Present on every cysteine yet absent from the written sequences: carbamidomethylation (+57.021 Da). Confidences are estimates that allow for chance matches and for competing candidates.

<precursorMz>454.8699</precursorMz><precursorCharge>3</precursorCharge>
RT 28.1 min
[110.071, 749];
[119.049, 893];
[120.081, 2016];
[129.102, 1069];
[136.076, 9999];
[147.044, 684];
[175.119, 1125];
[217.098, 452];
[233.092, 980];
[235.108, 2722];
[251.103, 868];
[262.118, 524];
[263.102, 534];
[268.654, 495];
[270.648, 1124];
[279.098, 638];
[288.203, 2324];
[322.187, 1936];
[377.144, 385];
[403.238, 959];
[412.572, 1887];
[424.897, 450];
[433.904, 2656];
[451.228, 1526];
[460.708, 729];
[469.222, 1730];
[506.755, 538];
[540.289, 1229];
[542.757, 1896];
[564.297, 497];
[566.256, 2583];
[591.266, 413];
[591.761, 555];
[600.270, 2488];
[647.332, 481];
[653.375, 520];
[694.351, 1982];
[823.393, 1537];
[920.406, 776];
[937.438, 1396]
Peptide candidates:
  YDFNEKDEFR: 99%
Precursor mass error: -0.7 ppm
Matched intensity: 68%
Observed mass: 1361.588 Da
Peak identities: y1 at 175.119, y2 at 322.187, y3 at 451.228, y4 at 566.256, y5 at 694.351, y6 at 823.393, y7 at 937.438, y7++ at 469.222, y8++ at 542.757, y9++ at 600.270, b2 at 279.098, y7-NH3 at 920.406, y7-NH3++ at 460.708, y9-H2O++ at 591.266, y9-NH3++ at 591.761, a2 at 251.103, DF-CO internal at 235.108, FN internal at 262.118, DF internal at 263.102, DFN internal at 377.144, imm(F) at 120.081, imm(Y) at 136.076

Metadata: Sample conditions: run type: standard. Frag. method: HCD. Source: synthetic peptides.